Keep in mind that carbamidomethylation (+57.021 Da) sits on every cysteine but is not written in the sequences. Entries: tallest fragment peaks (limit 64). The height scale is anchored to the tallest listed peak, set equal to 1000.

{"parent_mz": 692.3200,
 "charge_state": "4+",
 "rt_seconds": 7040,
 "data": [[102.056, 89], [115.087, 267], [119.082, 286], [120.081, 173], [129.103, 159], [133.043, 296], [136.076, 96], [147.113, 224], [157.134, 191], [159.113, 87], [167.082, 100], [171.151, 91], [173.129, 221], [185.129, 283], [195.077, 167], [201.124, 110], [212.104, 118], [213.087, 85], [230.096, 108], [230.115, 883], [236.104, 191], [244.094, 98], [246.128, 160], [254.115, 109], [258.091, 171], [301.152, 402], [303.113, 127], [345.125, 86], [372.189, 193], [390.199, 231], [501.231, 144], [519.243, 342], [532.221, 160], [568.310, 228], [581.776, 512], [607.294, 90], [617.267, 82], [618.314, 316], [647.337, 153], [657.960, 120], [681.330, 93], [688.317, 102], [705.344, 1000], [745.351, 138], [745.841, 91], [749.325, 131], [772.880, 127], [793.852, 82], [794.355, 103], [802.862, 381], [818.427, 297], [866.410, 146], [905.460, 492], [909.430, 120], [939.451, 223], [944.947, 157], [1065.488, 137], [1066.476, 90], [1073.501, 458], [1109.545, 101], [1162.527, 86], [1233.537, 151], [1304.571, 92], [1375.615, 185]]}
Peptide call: TQAACPNIRNSFEDPCSLSVENEK (confidence 0.99)
Calculated monoisotopic mass: 2765.2385 Da
Precursor mass error: +4.5 ppm
Explained intensity: 62%
Bond coverage: 15 of 23
Protein: Mucin-5AC (MUC5AC, P98088)
Position in protein: 602-625
Measured neutral mass: 2765.251 Da
Annotated peaks:
102.056 → immonium E
120.081 → immonium F
129.103 → y1-H2O
133.043 → immonium C(cam)
147.113 → y1
173.129 → int(SL-CO)
201.124 → int(SL)
212.104 → b2-H2O
213.087 → b2-NH3
230.096 → int(CP-CO)
230.115 → b2
244.094 → int(EN)
258.091 → int(CP)
301.152 → b3
303.113 → int(AAC)
345.125 → int(PCS)
372.189 → b4
390.199 → y3
501.231 → y4-H2O
519.243 → y4
532.221 → b5
581.776 → y10 2+
607.294 → b11 2+
618.314 → y5
688.317 → y6-NH3
705.344 → y6
745.351 → b13 2+
793.852 → b14-H2O 2+
794.355 → b14-NH3 2+
802.862 → b14 2+
818.427 → y7
905.460 → y8
1065.488 → y9

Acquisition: Biological source: Homo sapiens. Peptides were produced with trypsin as the protease. Fragmentation: HCD.